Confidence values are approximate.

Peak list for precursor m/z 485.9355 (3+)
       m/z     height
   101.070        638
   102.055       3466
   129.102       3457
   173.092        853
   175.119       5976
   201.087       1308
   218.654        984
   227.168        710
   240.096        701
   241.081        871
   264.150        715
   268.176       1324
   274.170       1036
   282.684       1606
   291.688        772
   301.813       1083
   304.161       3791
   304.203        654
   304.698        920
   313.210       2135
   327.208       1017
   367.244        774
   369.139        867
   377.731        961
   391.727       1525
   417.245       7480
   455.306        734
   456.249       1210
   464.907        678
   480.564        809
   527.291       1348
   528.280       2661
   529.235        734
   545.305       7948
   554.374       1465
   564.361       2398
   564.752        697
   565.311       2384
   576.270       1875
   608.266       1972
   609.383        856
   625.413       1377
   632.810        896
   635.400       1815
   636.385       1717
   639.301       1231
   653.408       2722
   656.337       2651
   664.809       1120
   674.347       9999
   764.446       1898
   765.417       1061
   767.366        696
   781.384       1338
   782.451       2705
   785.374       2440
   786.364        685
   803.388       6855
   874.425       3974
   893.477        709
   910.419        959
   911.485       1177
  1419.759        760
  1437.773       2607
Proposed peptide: KRVPTAEEQLER [0.99]
Mods: none
Molecular formula: C61H106N20O21
Mass error: +0.4 ppm
Intensity explained: 71%
Bond coverage: 7 of 11
From protein: Glycerophosphocholine acyltransferase 1 (SMACR_04014, A0A8S8ZKQ5)
Taxon: Sordaria macrospora
Residues whose order the peaks leave open: K1-T5
Annotated peaks: 101.070 (immonium Q), 102.055 (immonium E), 173.092 (int TA), 175.119 (y1), 201.087 (int AE), 264.150 (y4-H2O²⁺), 268.176 (b2-NH3), 282.684 (b5-H2O²⁺), 291.688 (b5²⁺), 304.161 (y2), 327.208 (b6²⁺), 367.244 (b3-NH3), 391.727 (b7²⁺), 417.245 (y3), 456.249 (b8²⁺), 527.291 (y4-H2O), 528.280 (y4-NH3), 545.305 (y4), 564.361 (b5-H2O), 625.413 (a6), 635.400 (b6-H2O), 636.385 (b6-NH3), 653.408 (b6), 656.337 (y5-H2O), 674.347 (y5), 764.446 (b7-H2O), 765.417 (b7-NH3), 782.451 (b7), 785.374 (y6-H2O), 786.364 (y6-NH3), 803.388 (y6), 874.425 (y7), 893.477 (b8-H2O), 911.485 (b8)

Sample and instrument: This sample is of Sordaria macrospora origin. Sample conditions: strain: R19027 (wild type); genotype: wild type; genome: PRJNA391581; material: mycelium; time: 7 days; medium: BMM liquid medium; method: trypsin digestion, pH 8. Enzyme: trypsin.